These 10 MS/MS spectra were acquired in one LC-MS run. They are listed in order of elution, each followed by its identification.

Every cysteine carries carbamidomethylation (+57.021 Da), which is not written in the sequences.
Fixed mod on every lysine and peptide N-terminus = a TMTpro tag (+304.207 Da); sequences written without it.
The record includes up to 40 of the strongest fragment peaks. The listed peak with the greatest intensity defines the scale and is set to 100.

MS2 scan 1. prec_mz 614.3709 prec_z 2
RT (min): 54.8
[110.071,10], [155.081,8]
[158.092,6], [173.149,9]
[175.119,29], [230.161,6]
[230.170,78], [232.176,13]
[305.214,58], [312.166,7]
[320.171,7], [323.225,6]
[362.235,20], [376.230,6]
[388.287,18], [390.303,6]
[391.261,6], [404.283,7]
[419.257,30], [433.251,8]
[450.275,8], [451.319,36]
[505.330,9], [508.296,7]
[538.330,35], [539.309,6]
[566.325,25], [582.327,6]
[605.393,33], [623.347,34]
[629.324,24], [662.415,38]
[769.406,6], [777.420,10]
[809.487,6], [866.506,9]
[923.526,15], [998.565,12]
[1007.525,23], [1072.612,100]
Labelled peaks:
mz,ion
451.319,y(1)
605.393,y(3)
662.415,y(4)
809.487,y(5)
866.506,y(6)
362.235,b(1)
419.257,b(2)
566.325,b(3)
623.347,b(4)
777.420,b(6)
391.261,a(2)
538.330,a(3)
305.214,intact tag
Call: GGFGPGK, 0.99

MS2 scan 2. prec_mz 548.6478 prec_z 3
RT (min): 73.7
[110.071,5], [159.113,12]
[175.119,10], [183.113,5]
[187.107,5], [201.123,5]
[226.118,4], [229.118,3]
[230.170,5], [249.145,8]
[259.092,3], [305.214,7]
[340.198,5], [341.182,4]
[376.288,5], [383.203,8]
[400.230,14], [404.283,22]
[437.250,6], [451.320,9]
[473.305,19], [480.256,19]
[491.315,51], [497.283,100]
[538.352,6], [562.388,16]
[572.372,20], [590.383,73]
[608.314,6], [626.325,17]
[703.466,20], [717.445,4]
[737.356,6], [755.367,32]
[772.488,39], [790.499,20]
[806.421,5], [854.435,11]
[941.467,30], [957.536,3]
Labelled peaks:
mz,ion
175.119,y(1)
400.230,y(3)
497.283,y(4)
249.145,y(4)++
626.325,y(5)
755.367,y(6)
854.435,y(7)
941.467,y(8)
404.283,b(1)
491.315,b(2)
590.383,b(3)
703.466,b(4)
790.499,b(5)
383.203,y(3)-NH3
480.256,y(4)-NH3
608.314,y(5)-H2O
737.356,y(6)-H2O
473.305,b(2)-H2O
572.372,b(3)-H2O
772.488,b(5)-H2O
376.288,a(1)
562.388,a(3)
159.113,internal SV-CO
183.113,internal IS-H2O
187.107,internal SV
201.123,internal IS
226.118,internal PQ
229.118,internal VE
259.092,internal EE
305.214,intact tag
Call: VSVISVEEPPQR, 0.99

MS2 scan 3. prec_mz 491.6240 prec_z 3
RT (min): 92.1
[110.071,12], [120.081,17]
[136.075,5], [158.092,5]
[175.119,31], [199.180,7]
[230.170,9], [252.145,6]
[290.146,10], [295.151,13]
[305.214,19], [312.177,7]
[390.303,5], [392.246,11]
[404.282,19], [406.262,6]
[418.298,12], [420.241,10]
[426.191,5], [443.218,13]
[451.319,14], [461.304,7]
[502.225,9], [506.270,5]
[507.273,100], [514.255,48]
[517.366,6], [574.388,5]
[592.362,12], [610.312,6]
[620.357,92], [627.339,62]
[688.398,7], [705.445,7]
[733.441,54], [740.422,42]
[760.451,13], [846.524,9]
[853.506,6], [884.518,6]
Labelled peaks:
mz,ion
175.119,y(1)
312.177,y(2)
443.218,y(3)
514.255,y(4)
627.339,y(5)
740.422,y(6)
853.506,y(7)
392.246,b(1)
507.273,b(2)
620.357,b(3)
733.441,b(4)
846.524,b(5)
158.092,y(1)-NH3
295.151,y(2)-NH3
426.191,y(3)-NH3
610.312,y(5)-NH3
592.362,a(3)
705.445,a(4)
110.071,imm. H
305.214,intact tag
Call: SDIIILAMHR, 0.99

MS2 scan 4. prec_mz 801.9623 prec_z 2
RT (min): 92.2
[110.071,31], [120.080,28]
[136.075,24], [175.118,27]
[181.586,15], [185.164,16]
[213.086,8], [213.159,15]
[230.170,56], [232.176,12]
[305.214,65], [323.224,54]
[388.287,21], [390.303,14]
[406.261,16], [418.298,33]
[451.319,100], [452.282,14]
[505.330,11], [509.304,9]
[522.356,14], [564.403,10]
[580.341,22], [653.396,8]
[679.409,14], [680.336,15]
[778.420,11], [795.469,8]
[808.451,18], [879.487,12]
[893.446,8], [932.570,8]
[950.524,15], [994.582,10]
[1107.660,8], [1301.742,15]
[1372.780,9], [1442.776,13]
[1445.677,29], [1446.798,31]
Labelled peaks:
mz,ion
451.319,y(1)
522.356,y(2)
653.396,y(3)
795.469,y(5)
452.282,b(1)
509.304,b(2)
580.341,b(3)
679.409,b(4)
808.451,b(5)
879.487,b(6)
950.524,b(7)
505.330,y(2)-NH3
120.080,imm. F
305.214,intact tag
Call: FGAVEAAMAK, 0.99

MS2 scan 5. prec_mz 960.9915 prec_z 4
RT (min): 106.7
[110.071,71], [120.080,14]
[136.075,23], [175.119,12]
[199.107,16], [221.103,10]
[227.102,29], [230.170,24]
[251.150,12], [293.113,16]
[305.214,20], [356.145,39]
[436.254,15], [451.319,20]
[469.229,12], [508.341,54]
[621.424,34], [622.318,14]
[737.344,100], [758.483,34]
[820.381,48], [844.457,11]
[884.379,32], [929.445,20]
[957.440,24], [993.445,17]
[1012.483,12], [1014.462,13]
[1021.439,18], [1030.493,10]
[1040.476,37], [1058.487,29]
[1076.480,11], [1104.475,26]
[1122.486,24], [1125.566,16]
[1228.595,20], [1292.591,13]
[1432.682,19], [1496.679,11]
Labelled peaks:
mz,ion
451.319,y(1)
508.341,y(2)
621.424,y(3)
758.483,y(4)
436.254,b(1)
622.318,b(3)
737.344,b(4)
884.379,b(5)
1021.439,b(6)
1122.486,b(7)
1292.591,b(9)
1496.679,b(11)
820.381,b(5)-CH4SO
957.440,b(6)-CH4SO
1058.487,b(7)-CH4SO
1104.475,b(7)-H2O
1228.595,b(9)-CH4SO
1432.682,b(11)-CH4SO
993.445,a(6)
199.107,internal PE-CO
227.102,internal PE
251.150,internal IH
293.113,internal YE
356.145,internal PEE
469.229,internal PEEL
110.071,imm. H
120.080,imm. F
136.075,imm. Y
305.214,intact tag
Call: MGEDM(ox)HTIGFGIYEVPEELTGQTNIHLGK, 0.90

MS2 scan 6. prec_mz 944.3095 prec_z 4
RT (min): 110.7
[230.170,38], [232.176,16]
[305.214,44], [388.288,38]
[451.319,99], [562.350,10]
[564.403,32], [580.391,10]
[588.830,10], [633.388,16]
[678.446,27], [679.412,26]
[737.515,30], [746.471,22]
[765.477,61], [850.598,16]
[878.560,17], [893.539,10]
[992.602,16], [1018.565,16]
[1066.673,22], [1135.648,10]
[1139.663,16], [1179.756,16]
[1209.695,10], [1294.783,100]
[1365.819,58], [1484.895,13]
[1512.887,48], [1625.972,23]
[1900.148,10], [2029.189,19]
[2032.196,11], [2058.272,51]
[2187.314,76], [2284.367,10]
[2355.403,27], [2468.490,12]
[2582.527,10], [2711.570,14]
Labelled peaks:
mz,ion
451.319,y(1)
564.403,y(2)
678.446,y(3)
765.477,y(4)
878.560,y(5)
992.602,y(6)
737.515,b(1)
850.598,b(2)
1066.673,b(4)
1179.756,b(5)
1294.783,b(6)
1365.819,b(7)
1512.887,b(8)
1625.972,b(9)
2058.272,b(10)
2187.314,b(11)
2284.367,b(12)
2355.403,b(13)
2468.490,b(14)
2582.527,b(15)
2711.570,b(16)
1484.895,a(8)
562.350,internal KE
305.214,intact tag
Call: KISELDAFLKEPALNEANLSNLK, 0.99
Probably mixed in: TNILSSQQVIVDVLPNQPMK, charge 3, m/z 944.88; its peaks: b(3) 633.388, y(3) 679.412, b(4) 746.471, y(6) 1018.565

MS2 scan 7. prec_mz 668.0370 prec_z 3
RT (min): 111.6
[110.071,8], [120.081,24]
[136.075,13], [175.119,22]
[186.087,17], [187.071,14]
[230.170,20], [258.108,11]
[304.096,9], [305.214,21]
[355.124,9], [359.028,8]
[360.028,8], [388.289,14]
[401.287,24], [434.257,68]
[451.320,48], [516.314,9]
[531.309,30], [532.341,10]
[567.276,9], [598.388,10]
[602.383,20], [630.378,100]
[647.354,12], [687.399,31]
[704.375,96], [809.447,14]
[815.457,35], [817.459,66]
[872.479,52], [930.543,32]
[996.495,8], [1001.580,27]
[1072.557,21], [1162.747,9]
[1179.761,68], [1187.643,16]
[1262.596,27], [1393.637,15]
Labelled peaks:
mz,ion
175.119,y(1)
401.287,y(3)
516.314,y(4)
647.354,y(5)
704.375,y(6)
817.459,y(7)
930.543,y(8)
1001.580,y(9)
1187.643,y(11)
434.257,b(1)
531.309,b(2)
630.378,b(3)
687.399,b(4)
815.457,b(5)
872.479,b(6)
1072.557,b(8)
602.383,a(3)
186.087,internal GQ
187.071,internal GE
258.108,internal GEA
304.096,internal GMD
305.214,intact tag
Call: EPVGQGEALLGMDLLR, 0.99

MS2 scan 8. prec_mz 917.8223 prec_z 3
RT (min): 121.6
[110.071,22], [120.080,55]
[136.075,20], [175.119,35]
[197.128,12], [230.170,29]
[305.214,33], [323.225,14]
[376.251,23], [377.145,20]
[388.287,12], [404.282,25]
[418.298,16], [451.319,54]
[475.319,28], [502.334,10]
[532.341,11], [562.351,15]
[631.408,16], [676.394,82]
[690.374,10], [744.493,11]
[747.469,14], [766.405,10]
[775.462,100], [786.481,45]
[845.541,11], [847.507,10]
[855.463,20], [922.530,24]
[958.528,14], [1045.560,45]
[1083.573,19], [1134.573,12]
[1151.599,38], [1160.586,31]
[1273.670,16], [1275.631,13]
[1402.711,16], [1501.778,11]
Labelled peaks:
mz,ion
175.119,y(1)
502.334,y(4)
786.481,y(7)
958.528,y(9)
1045.560,y(10)
1160.586,y(11)
1273.670,y(12)
1402.711,y(13)
1501.778,y(14)
376.251,b(1)
475.319,b(2)
562.351,b(3)
676.394,b(4)
775.462,b(5)
922.530,b(6)
1151.599,b(8)
1134.573,b(8)-NH3
747.469,a(5)
377.145,internal FND
120.080,imm. F
305.214,intact tag
Call: AVSNVFNDVVELDSGDGNITLLR, 0.99

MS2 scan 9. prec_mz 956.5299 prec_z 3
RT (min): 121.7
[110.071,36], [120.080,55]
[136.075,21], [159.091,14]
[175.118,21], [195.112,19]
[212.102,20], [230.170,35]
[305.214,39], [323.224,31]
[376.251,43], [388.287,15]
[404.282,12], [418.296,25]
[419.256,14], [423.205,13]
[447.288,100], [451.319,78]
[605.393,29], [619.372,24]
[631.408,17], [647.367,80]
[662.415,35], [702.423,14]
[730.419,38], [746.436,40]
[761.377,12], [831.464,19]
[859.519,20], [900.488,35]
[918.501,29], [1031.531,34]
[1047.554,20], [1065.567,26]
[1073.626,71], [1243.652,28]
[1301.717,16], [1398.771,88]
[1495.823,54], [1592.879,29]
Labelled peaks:
mz,ion
451.319,y(1)
605.393,y(3)
662.415,y(4)
1073.626,y(9)
1301.717,y(11)
1398.771,y(12)
1495.823,y(13)
1592.879,y(14)
376.251,b(1)
447.288,b(2)
730.419,b(4)
831.464,b(5)
918.501,b(6)
1065.567,b(7)
900.488,b(6)-H2O
1047.554,b(7)-H2O
702.423,a(4)
195.112,internal PP
212.102,internal GPG
423.205,internal PPPM
120.080,imm. F
159.091,imm. W
305.214,intact tag
Call: AAPWTSFLPPPPPMPGSGLGPGK, 0.99

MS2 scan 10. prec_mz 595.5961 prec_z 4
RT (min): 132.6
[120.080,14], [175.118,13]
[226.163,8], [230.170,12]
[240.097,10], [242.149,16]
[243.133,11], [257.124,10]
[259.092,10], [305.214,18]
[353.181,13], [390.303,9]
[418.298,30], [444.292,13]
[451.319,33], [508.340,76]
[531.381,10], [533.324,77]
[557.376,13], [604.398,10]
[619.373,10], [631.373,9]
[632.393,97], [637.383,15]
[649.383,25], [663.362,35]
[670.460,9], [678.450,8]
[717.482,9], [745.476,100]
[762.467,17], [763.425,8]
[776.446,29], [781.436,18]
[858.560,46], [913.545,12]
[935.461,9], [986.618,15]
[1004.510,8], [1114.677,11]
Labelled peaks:
mz,ion
451.319,y(1)
226.163,y(1)++
508.340,y(2)
637.383,y(3)
781.436,y(5)
418.298,b(1)
533.324,b(2)
632.393,b(3)
745.476,b(4)
858.560,b(5)
986.618,b(6)
1114.677,b(7)
619.373,y(3)-H2O
763.425,y(5)-H2O
390.303,a(1)
604.398,a(3)
717.482,a(4)
242.149,internal LQ
243.133,internal IE
257.124,internal QQ
259.092,internal EE
305.214,intact tag
Call: IDVLLQQIEELGSEGK, 0.99

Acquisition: The origin of the sample is Mus musculus. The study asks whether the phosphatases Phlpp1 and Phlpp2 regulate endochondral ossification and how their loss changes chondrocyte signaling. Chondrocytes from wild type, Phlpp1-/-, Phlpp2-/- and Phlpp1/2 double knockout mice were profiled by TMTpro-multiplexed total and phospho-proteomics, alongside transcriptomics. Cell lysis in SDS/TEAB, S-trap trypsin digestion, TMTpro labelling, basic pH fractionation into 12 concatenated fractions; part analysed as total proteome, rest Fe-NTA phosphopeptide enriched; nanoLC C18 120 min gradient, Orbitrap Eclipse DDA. Sample conditions: material: chondrocytes; extract: total protein (unenriched); fraction: 01. Protease for the digest: trypsin.